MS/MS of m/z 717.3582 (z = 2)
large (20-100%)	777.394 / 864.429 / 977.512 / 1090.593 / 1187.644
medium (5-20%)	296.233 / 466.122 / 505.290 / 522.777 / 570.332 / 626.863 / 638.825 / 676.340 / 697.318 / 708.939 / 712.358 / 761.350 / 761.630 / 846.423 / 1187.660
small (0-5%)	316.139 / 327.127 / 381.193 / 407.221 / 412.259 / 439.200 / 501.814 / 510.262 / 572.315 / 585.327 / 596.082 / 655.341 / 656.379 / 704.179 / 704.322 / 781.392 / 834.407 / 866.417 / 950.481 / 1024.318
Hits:
1. DMPLLSC[+57.0215]LESLR | 90%
Mods: carbamidomethylation on C7
Theoretical neutral mass: 1432.7054 Da
Precursor mass error: -2.5 ppm
Share of listed intensity explained: 65%
Observed mass: 1432.702 Da
Peak labels:
mz,ion
777.394,y6
864.429,y7
977.512,y8
1090.593,y9
1187.644,y10
846.423,y7-18
585.327,y10-18^2
439.200,b4-18

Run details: The sample analysed here came from Homo sapiens. Digestion enzyme: trypsin. Spectrometer: timsTOF Pro. Where isotope peaks gave a fragment's charge, it was converted to its singly charged m/z.